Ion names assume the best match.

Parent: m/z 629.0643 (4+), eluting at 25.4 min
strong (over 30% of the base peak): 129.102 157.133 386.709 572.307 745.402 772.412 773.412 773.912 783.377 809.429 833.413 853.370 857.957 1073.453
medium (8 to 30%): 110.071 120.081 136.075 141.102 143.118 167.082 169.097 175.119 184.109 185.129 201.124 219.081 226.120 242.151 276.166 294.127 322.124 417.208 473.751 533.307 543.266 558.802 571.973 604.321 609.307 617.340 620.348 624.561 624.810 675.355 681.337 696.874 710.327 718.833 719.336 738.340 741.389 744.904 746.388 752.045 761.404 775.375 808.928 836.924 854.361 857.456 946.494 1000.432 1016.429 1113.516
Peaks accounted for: 175.12 = y1; 617.34 = y5; 746.39 = y6; 833.41 = y7; 417.21 = y7++; 946.49 = y8; 473.75 = y8++; 558.80 = y10++; 681.34 = y18+++; 752.05 = y20+++; 718.83 = b13-H2O++; 775.38 = b14-H2O++; 624.56 = p-H2O++++; 624.81 = p-NH3++++; 136.08 = imm Y; 719.34 = b13-H2O++ isotope
ID: QMVLDRYDSTSTGILSEQDKAR [90%]
Modified residues: none
Molecular formula: C104H173N31O39S
Matched intensity: 20%
Bonds covered: 8 of 21
Organism: Akkermansia muciniphila
Measured neutral mass: 2512.228 Da
Residues whose order the peaks leave open: Q1-M2, V3-L4, D5-T12, G13-I14, Q18-A21

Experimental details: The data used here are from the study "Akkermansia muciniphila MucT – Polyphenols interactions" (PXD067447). Sample: Akkermansia muciniphila ATCC BAA-835. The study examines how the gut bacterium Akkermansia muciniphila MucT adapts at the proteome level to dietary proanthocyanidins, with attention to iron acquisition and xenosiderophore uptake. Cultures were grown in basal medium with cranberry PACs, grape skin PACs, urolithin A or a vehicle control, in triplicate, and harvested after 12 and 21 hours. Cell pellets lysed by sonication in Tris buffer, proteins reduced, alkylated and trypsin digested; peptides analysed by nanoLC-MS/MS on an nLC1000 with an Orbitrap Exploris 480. Conditions of this sample: strain: MucT (ATCC BAA-835); material: cells; medium: basal medium; treatment: vehicle control; time: 21 h. Cleavage enzyme: trypsin. MS instrument: Orbitrap Exploris 480 | fragmentation: HCD.